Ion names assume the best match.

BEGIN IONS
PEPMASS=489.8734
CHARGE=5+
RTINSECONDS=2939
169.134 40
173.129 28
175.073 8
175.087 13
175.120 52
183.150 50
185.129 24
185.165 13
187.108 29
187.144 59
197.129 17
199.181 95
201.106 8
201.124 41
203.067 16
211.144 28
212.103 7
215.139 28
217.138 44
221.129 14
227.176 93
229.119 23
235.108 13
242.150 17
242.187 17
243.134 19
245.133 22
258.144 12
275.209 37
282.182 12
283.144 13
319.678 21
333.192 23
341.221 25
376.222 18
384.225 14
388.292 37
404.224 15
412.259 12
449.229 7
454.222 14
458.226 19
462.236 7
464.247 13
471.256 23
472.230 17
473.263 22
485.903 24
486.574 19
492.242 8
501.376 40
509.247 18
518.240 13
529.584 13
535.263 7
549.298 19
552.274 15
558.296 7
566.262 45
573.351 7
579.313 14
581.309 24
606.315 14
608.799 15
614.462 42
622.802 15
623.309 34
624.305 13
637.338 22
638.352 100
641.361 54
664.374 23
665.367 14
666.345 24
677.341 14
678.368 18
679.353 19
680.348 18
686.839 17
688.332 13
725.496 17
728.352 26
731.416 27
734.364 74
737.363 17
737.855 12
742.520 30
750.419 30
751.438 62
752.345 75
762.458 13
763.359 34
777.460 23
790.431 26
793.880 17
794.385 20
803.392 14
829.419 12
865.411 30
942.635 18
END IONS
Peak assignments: 275.209: y(2); 388.292: y(3); 501.376: y(4); 614.462: y(5); 742.520: y(6); 942.635: y(8); 688.332: b(13)++; 725.496: y(6)-NH3; 793.880: b(15)-H2O++; 201.106: a(2); 794.385: b(15)-H2O++ isotope
Possible peptides:
  MPLATSTDHGHNLQTVQLLIKK, strong
Modified residues: none
Theoretical neutral mass: 2444.3210 Da
Mass error: +3.9 ppm
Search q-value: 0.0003

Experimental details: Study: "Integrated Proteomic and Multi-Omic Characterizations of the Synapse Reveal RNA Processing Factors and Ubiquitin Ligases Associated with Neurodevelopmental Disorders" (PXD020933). Species listed for the study: Homo sapiens and Mus musculus. Conditions of this sample: strain: hiPSC-derived induced neurons; material: induced neurons; time: 3 weeks; extract: postsynaptic density fraction. Cleavage enzyme: trypsin. The mass spectrometer used was Q Exactive, with HCD as the fragmentation method.